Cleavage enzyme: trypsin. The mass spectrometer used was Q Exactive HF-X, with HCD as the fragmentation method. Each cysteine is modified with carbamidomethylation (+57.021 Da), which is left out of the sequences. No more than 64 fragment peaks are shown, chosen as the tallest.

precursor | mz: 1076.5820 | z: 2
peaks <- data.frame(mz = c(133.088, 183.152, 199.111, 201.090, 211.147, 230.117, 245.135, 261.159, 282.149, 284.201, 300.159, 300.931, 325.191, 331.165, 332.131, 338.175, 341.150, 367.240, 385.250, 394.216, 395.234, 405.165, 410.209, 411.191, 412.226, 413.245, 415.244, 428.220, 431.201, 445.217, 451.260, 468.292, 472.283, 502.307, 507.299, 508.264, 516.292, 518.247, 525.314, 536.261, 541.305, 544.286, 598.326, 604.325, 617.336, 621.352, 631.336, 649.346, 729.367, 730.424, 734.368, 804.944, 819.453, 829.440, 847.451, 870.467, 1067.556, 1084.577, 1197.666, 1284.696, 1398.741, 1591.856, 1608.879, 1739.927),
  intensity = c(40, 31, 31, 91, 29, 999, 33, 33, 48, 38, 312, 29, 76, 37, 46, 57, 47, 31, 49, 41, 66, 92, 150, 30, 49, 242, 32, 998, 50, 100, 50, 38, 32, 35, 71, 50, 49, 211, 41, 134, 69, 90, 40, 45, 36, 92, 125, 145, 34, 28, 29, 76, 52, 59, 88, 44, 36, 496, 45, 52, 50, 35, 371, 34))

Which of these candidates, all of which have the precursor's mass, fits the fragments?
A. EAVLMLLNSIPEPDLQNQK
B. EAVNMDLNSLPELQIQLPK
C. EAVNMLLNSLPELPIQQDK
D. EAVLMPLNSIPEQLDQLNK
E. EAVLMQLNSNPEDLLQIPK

D, which is EAVLMPLNSIPEQLDQLNK. Matched b and y ions: 8 for A, 2 for B, 5 for C, 16 for D and 8 for E.

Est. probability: 99%
Interpreted peaks:
201.090 → b2+
261.159 → y2+
282.149 → b3-H2O+
284.201 → internal AVL
300.159 → b3+
325.191 → internal PLN
385.250 → a4+
395.234 → b4-H2O+
412.226 → internal PLNS
413.245 → b4+
415.244 → internal AVLM
502.307 → y4+
516.292 → a5+
525.314 → internal PLNSI
544.286 → b5+
617.336 → y5+
730.424 → y6+
804.944 → y14++
870.467 → y15++
1067.556 → y9-NH3+
1084.577 → y9+
1197.666 → y10+
1284.696 → y11+
1398.741 → y12+
1591.856 → y14-NH3+
1608.879 → y14+
1739.927 → y15+